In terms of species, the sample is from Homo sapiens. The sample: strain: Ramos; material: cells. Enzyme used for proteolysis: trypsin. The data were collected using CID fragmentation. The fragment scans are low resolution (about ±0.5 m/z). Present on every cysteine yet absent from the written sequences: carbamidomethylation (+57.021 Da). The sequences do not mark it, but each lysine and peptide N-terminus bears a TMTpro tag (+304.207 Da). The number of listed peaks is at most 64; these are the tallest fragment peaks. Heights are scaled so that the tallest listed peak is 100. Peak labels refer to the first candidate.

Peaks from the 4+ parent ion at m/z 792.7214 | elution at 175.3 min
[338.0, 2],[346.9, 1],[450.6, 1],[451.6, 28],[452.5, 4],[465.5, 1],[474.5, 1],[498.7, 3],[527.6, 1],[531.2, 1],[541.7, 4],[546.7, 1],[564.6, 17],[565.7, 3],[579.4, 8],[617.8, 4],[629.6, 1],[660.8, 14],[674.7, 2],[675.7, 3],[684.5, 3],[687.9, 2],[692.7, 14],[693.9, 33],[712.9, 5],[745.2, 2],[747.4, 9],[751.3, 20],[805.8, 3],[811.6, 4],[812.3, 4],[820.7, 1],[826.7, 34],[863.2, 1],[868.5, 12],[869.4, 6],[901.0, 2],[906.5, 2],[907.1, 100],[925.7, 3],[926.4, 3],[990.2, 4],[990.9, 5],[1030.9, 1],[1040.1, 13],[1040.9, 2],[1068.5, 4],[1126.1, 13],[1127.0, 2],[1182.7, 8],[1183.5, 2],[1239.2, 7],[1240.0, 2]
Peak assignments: 451.6 (y1), 452.5 (y1 isotope), 564.6 (y2), 565.7 (y2 isotope), 660.8 (b3), 674.7 (y3-H2O), 675.7 (y3-NH3), 692.7 (y3), 747.4 (b8++), 805.8 (y4), 811.6 (b9++), 868.5 (b10++), 925.7 (b11++), 990.2 (b12++), 1040.1 (b13++), 1068.5 (b14++), 1126.1 (b15++)
Sequence: EILDTALKEIDEVGDLLQLK [99%]
Error: +1.3 ppm; Explained intensity: 36%; Cleavages seen: 13 of 19; From protein: Serine palmitoyltransferase 2 (SPTLC2, O15270); Location: 519-538; Protein's organism: Homo sapiens; Observed mass: 3166.856 Da